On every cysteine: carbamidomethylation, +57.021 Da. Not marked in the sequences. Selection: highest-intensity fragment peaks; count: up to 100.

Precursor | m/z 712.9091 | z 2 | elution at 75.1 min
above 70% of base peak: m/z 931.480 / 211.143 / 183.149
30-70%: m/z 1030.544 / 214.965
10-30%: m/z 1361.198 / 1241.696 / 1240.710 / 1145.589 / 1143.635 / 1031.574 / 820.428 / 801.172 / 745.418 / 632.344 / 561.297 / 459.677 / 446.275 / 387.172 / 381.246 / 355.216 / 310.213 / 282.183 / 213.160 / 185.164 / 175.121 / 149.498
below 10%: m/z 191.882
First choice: IAPLVGELADTLGR (99%)
Mods: none
Formula: C63H109N17O20
Theoretical neutral mass: 1423.8035 Da
Precursor mass error: +0.1 ppm
Matched intensity: 42%
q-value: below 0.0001
Protein match: Bifunctional protein GlmU (glmU, P9WMN3)
Position in protein: 63-76
Residues the ladder does not order: I1-A2, G6-E7, T11-G13
Peaks accounted for:
y1	175.121
y4	446.275
y5	561.297
y6	632.344
y7	745.418
y9	931.480
y10	1030.544
y11	1143.635
y12	1240.710
b3	282.183
PLV internal	310.213

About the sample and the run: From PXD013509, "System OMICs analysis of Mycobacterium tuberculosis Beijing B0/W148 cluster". The sample derives from Mycobacterium tuberculosis. The digestion used trypsin. Instrument | Q Exactive.